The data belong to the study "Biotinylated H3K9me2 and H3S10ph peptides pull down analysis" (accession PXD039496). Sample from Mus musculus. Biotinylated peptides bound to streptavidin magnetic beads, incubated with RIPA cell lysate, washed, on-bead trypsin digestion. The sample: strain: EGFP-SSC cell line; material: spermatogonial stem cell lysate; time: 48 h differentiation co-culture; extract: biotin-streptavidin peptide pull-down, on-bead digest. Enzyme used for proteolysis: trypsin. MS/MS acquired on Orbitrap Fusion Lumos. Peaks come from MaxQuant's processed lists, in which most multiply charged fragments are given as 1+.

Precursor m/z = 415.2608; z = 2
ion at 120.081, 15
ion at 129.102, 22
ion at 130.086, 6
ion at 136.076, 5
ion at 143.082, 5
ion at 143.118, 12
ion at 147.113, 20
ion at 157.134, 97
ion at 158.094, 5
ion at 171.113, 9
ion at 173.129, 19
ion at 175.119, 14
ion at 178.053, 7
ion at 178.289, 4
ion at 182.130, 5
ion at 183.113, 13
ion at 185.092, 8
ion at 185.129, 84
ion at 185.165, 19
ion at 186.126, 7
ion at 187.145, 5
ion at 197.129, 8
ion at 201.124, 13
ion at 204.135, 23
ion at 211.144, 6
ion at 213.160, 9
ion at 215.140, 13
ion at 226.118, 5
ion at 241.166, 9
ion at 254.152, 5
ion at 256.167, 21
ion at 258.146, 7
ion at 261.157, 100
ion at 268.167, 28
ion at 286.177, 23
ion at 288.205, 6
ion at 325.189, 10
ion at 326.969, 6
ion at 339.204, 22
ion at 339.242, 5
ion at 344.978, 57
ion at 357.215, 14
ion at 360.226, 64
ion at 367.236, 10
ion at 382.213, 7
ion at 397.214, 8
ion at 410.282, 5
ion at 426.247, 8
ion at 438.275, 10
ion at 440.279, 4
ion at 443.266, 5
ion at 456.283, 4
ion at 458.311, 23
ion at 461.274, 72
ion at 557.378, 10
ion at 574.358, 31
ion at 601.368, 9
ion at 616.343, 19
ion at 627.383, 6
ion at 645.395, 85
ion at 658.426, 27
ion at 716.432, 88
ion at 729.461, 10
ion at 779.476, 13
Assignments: 147.113 = y(1) +K, 204.135 = y(2) +G, 261.157 = y(3) +G, 360.226 = y(4) +V, 461.274 = y(5) +T, 574.358 = y(6) +L, 645.395 = y(7) +A, 716.432 = y(8) +A, 185.129 = b(2) +IA, 256.167 = b(3) +A, 129.102 = y(1)-H2O, 130.086 = y(1)-NH3, 186.126 = y(2)-H2O, 443.266 = y(5)-H2O, 627.383 = y(7)-H2O, 157.134 = a(2), 143.082 = internal AA, 173.129 = internal TV-CO, 183.113 = internal TV-H2O, 187.145 = internal LT-CO, 197.129 = internal LT-H2O, 201.124 = internal TV, 215.140 = internal LT, 258.146 = internal TVG, 268.167 = internal ALT-H2O, 286.177 = internal ALT, 357.215 = internal AALT
Suggested sequence: IAALTVGGK (confidence 99%)
Precursor error: +0.2 ppm
Matched intensity: 68%
Cleavages seen: 8 of 8
Protein's organism: Mus musculus
Residues whose order the peaks leave open: none